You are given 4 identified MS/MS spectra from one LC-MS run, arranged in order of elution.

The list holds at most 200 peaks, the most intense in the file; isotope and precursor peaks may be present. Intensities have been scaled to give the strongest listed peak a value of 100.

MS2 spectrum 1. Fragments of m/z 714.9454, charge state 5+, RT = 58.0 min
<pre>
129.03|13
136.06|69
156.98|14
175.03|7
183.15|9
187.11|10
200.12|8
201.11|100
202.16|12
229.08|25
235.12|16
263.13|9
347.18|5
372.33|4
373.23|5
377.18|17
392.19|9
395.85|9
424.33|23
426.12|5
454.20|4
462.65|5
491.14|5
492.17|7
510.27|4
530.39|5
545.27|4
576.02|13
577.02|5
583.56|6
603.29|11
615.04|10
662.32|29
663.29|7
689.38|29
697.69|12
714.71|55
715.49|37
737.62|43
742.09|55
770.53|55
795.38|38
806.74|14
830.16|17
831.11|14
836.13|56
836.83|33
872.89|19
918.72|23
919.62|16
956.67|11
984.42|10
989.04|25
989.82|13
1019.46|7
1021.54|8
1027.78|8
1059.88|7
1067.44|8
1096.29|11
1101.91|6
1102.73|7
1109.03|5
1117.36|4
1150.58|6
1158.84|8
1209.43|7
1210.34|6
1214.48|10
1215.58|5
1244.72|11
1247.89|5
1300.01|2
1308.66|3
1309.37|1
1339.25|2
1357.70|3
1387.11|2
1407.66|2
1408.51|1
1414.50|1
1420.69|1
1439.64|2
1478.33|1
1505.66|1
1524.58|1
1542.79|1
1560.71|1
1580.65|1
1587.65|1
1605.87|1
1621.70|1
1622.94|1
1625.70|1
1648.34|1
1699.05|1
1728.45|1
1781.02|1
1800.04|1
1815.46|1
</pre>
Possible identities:
- DLYVNPNHQATLGQERLPDQEMGDGKGLDMAR selected as M+2 [secure]
Ion assignments: 136.06: imm(Y), 156.98: y1-H2O, 175.03: y1, 201.11: a2, 229.08: b2, 377.18: y3, 392.19: b3, 395.85: y7²⁺, 424.33: y8²⁺, 491.14: b4, 492.17: y4, 510.27: y10²⁺, 576.02: y11²⁺, 662.32: y6, 663.29: y6 iso1, 806.74: y22³⁺, 830.16: y23³⁺, 872.89: y24³⁺, 918.72: y25³⁺ or b16²⁺, 956.67: y26³⁺, 989.04: y27³⁺ or b27³⁺, 1019.46: y10, 1101.91: y20²⁺, 1150.58: y11, 1158.84: y21²⁺, 1209.43: y22²⁺, 1244.72: y23²⁺, 1308.66: y24²⁺, 1407.66: y13, 1408.51: y13 iso1

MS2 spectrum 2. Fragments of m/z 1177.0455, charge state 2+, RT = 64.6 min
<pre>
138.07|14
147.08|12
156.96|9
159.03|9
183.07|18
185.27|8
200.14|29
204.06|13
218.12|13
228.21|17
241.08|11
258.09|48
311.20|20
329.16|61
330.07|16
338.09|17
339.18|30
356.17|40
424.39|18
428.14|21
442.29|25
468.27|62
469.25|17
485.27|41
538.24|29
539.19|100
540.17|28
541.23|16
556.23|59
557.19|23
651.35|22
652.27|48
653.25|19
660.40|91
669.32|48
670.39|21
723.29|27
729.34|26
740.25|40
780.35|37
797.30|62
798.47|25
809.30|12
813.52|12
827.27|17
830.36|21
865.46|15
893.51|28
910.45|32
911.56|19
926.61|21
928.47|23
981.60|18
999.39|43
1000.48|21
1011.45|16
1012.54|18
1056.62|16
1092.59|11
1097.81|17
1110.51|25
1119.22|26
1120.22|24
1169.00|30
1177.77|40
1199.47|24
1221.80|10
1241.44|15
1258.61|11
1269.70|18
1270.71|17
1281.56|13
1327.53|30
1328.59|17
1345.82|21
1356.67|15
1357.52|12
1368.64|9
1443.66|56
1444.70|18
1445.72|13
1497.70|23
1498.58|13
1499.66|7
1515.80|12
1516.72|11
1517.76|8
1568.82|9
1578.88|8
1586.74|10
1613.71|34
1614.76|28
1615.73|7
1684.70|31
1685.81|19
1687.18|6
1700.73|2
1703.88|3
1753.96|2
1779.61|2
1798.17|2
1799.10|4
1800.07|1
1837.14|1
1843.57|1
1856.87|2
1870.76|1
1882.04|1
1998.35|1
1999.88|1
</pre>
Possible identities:
- QVQEAIAGISSAAQATS(+79.97)PTDEAK [secure]
Ion assignments: 147.08: y1, 200.14: a2 or y2-H2O, 218.12: y2, 228.21: b2, 329.16: y3-H2O, 338.09: b3-H2O, 339.18: b3-NH3, 356.17: b3, 468.27: b4-NH3, 469.25: b4-NH3 iso1, 485.27: b4, 538.24: b5-H2O, 539.19: b5-NH3, 540.17: b5-NH3 iso1, 556.23: b5, 557.19: b5 iso1, 651.35: b6-H2O, 652.27: b6-NH3, 653.25: b6-NH3 iso1, 660.40: y6, 669.32: b6, 670.39: b6 iso1, 723.29: b7-NH3, 729.34: y7-H3PO4, 740.25: b7, 780.35: b8-NH3, 797.30: b8, 798.47: b8 iso1, 809.30: y7-H2O, 827.27: y7, 830.36: y8-H3PO4, 893.51: b9-NH3, 910.45: b9, 911.56: b9 iso1, 928.47: y8, 999.39: y9, 1000.48: y9 iso1, 1169.00: precursor-NH3²⁺, 1258.61: y13-H3PO4, 1356.67: y13, 1357.52: y13 iso1, 1443.66: y14, 1444.70: y14 iso1, 1515.80: y16-H3PO4, 1516.72: y16-H3PO4 iso1, 1586.74: y17-H3PO4, 1613.71: y16, 1614.76: y16 iso1, 1684.70: y17, 1685.81: y17 iso1, 1779.61: y18-H2O

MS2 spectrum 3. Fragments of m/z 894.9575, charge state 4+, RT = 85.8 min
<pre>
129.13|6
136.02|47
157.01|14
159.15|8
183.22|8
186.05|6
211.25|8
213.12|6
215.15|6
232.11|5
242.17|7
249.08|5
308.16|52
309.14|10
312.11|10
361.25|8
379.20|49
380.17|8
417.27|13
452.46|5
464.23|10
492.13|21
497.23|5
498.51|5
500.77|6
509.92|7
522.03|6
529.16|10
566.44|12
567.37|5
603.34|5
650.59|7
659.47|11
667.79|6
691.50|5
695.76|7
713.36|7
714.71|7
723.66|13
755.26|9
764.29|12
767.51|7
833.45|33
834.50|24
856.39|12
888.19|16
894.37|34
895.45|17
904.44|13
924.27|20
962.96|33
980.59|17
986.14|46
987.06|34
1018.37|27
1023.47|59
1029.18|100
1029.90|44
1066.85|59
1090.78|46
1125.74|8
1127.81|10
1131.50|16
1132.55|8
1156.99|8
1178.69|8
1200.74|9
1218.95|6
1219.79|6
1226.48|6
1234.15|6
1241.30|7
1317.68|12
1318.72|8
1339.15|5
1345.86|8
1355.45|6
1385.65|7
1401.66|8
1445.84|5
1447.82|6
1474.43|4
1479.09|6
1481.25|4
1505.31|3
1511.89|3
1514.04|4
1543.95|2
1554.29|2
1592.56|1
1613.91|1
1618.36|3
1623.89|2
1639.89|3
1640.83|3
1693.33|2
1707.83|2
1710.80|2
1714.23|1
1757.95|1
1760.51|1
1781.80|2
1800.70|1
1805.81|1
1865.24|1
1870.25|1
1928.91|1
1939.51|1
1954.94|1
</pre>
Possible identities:
- SGYAIQADEEQLRVQLDTIQGELNAPTQFKGR selected as M+1 [probable]
Ion assignments: 136.02: imm(Y), 157.01: y1-H2O, 215.15: y2-NH3, 232.11: y2, 308.16: b3, 379.20: b4, 380.17: b4 iso1, 417.27: y7²⁺, 464.23: a5, 492.13: b5, 509.92: y9²⁺, 566.44: y10²⁺, 603.34: b6-NH3, 659.47: y12²⁺, 691.50: b7, 723.66: y13²⁺, 833.45: y7, 888.19: y16²⁺, 904.44: y8, 924.27: y24³⁺, 962.96: y25³⁺, 986.14: y26³⁺, 1018.37: y9, 1029.18: y27³⁺, 1066.85: y28³⁺, 1131.50: y10, 1132.55: y10 iso1, 1317.68: y12, 1318.72: y12 iso1, 1385.65: y24²⁺, 1445.84: y13, 1479.09: y26²⁺

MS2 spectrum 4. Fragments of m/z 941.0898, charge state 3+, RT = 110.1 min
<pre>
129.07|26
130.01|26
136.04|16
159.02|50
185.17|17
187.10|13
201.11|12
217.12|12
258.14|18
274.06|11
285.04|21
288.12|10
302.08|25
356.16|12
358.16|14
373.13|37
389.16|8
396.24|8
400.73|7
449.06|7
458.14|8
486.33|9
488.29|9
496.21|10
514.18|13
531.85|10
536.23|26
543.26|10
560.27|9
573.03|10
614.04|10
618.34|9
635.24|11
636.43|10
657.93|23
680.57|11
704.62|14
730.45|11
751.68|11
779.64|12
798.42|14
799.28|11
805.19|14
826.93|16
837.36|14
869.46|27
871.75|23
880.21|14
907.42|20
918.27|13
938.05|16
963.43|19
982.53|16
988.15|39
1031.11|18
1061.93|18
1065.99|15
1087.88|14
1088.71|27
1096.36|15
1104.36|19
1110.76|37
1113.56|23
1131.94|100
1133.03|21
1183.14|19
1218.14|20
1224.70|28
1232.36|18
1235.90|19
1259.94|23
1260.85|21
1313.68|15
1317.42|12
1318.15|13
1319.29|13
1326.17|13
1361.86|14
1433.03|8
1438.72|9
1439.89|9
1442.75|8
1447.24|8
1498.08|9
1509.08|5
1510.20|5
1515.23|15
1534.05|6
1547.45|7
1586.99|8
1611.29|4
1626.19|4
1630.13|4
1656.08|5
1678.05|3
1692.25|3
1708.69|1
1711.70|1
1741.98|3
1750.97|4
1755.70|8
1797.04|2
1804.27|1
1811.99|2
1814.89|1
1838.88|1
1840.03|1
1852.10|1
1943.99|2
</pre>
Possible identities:
- WDAWSSLGDMTKEEAMIAYVEEMK selected as M+1 [secure]
Ion assignments: 129.07: y1-H2O, 136.04: imm(Y), 159.02: imm(W), 274.06: a2, 302.08: b2, 373.13: b3, 389.16: y3-H2O, 536.23: y4, 618.34: y5-NH3 or a5, 635.24: y5, 798.42: y6, 869.46: y7, 982.53: y8, 988.15: y17²⁺, 1087.88: y19²⁺, 1113.56: y9, 1131.94: y20²⁺, 1224.70: y21²⁺, 1259.94: y22²⁺, 1313.68: y11, 1442.75: y12, 1838.88: b16, 1840.03: b16 iso1

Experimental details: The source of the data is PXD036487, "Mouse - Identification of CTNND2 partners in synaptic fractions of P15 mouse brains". The sample material stems from Mus musculus. The study seeks binding partners of the synaptic protein CTNND2 (delta-catenin) in developing synapses. Synaptic membrane fractions from postnatal day 15 mouse brains were immunoprecipitated with an anti-CTNND2 antibody or control rabbit IgG, and the bound proteins were identified by LC-MS/MS. Sample conditions: strain: Swiss; material: brain synaptic membrane fraction; time: postnatal day 15. The proteins underwent trypsin digestion. The spectra come from Orbitrap Fusion, and fragmentation was by HCD. The fragment scans are low resolution (about ±0.5 m/z).